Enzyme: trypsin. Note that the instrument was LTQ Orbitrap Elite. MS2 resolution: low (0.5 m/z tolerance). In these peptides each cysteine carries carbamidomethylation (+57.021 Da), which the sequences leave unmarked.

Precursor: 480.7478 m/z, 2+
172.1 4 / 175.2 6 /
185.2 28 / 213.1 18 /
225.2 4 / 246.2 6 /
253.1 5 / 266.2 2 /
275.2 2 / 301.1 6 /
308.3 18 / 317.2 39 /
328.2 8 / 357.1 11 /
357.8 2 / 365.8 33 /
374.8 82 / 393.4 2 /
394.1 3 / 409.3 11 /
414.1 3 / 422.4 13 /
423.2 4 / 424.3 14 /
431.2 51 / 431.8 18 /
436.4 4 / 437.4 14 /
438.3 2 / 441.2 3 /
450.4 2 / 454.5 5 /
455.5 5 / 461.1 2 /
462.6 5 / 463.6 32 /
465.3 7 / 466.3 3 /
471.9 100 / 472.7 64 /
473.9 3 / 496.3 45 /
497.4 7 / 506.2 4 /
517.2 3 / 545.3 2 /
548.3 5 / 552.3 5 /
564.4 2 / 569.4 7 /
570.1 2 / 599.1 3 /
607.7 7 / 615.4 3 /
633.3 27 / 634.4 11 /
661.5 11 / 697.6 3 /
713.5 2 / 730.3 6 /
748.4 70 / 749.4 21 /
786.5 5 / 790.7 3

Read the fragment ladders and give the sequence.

The precursor's neutral mass is 959.481 Da, given m/z 480.7478 and charge 2+.

y series (read from the C-terminus; start 19.018, water plus a proton):
y1 175.2: +156.2 = R
y2 246.2: +71.0 = A
y3 409.3: +163.1 = Y
y4 496.3: +87.0 = S
y5 633.3: +137.0 = H
y6 748.4: +115.1 = D
What is left from the last y ion to MH+: 212.1 = perhaps D + P, or L/I + V (order unknown)

b series, read from the N-terminus, starting from a proton (1.007):
b2 213.1: +212.1 = perhaps D + P, or L/I + V (order unknown)
b3 328.2: +115.1 = D
b4 465.3: +137.1 = H
b5 552.3: +87.0 = S
b7 786.5: +234.2 = perhaps A + Y, or F + S, or H + P, or M(+15.99) + S (order unknown)
What is left from the last b ion to MH+ less water: 156.0 = R

These singly charged ions give only part of the sequence: (212.1 Da)DHSYAR.

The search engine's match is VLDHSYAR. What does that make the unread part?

- VL: calculated 212.152, observed 212.1
The peptide's calculated mass is 959.482 Da.

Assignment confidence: almost certain
Peak annotations:
y1: 175.2
a2: 185.2
b2: 213.1
y2: 246.2
y5-H2O++: 308.3
y5++: 317.2
b3: 328.2
y6++: 374.8
y3: 409.3
y7-H2O++: 422.4
y7++: 431.2
b4: 465.3
parent-H2O++: 471.9
y4: 496.3
y4 M+1: 497.4
b5: 552.3
y5-H2O: 615.4
y5: 633.3
y5 M+1: 634.4
y6-H2O: 730.3
y6: 748.4
y6 M+1: 749.4
b7: 786.5